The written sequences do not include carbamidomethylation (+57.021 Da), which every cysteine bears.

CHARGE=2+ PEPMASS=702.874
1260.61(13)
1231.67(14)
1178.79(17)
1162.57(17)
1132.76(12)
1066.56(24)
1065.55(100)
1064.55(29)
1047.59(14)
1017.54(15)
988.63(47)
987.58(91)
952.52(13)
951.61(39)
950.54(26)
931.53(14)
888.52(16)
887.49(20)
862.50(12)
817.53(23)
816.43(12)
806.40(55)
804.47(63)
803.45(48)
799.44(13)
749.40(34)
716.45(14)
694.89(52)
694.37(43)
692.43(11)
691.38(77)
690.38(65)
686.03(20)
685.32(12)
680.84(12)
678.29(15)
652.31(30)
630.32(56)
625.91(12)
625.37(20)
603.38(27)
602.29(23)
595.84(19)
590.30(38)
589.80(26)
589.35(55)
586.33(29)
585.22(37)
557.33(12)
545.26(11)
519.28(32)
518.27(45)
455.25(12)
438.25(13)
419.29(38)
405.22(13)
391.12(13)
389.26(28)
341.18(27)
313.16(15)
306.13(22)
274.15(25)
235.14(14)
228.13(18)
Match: GVAINFLTAEDVR [99%]
Modifications: none | Elemental formula: C62H101N17O20 | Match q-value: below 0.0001 | Protein: RNA helicase (AB1Y20_002675, A0AB34JBV0) | Residues: 367-379 | Organism: Prymnesium parvum
Fragment matches: [(228.13, "b3"), (274.15, "y2"), (313.16, "a4"), (341.18, "b4"), (389.26, "y3"), (438.25, "b5-17"), (455.25, "b5"), (518.27, "y4"), (589.35, "y5"), (602.29, "b6"), (690.38, "y6"), (694.37, "parent-18^2"), (799.44, "b8-17"), (803.45, "y7"), (816.43, "b8"), (887.49, "b9"), (950.54, "y8"), (1064.55, "y9"), (1231.67, "y11-17")]

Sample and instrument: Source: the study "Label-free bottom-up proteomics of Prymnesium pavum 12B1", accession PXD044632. The sample derives from Prymnesium parvum. Conditions of this sample: strain: 12B1; material: lyophilized cell pellet; extract: tryptic peptides (urea/SDS lysate). Digest: trypsin. Instrument: Orbitrap Fusion; fragmentation: CID. Expect fragment mass errors of up to 0.5 m/z.